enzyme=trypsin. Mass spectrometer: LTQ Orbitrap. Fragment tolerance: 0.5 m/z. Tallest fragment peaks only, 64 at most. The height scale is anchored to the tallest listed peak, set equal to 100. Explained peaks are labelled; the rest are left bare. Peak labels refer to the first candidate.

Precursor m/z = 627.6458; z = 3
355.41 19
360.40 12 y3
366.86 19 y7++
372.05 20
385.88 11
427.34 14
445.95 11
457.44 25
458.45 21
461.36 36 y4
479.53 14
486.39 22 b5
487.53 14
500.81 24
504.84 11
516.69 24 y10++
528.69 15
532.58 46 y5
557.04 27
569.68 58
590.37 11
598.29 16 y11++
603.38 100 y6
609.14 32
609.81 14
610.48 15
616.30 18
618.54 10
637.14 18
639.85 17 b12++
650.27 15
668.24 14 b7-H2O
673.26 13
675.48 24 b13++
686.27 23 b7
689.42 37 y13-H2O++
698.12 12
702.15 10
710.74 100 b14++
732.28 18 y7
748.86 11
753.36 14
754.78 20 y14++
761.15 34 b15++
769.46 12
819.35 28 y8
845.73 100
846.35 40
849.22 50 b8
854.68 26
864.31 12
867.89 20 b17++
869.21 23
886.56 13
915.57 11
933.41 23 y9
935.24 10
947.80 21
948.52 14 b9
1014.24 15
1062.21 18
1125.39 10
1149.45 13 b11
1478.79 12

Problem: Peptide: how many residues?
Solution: Number of residues: 18.

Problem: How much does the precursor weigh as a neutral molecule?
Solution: That works out to 1879.916 Da: (m/z − 1.00728) × 3.

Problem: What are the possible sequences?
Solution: TAEALAEYVNSEAATNVK
Confidence: 99%

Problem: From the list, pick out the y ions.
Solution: y3, y4, y5, y6, y7, y8, y9, y10, y11 and y14.